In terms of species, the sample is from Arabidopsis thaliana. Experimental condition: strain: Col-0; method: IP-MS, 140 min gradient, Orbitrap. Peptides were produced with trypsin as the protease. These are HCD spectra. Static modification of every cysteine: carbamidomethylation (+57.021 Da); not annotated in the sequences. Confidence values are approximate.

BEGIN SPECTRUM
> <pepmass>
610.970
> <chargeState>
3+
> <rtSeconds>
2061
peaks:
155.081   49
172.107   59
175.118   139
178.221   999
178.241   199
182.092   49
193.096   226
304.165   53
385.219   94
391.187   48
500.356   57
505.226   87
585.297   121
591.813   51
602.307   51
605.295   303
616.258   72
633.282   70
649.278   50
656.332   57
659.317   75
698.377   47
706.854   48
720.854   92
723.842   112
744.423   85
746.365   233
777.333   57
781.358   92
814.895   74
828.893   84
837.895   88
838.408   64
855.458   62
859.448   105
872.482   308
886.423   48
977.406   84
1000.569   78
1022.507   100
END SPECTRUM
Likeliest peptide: RLDEALRAEQEESER
Estimated confidence: 0.99
Mods: none | Bond coverage: 13 of 14 | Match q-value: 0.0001 | Precursor neutral mass: 1829.888 Da
Explained peaks:
605.295 precursor-NH3+++
175.118 y1
585.297 b5
723.842 y12++
385.219 b3
781.358 y13++
720.854 b12++
837.895 y14++
977.406 y8
828.893 b14++
659.317 y11++
656.332 b11++
777.333 y6
304.165 y2
591.813 b10++
649.278 y5
391.187 y3
698.377 b6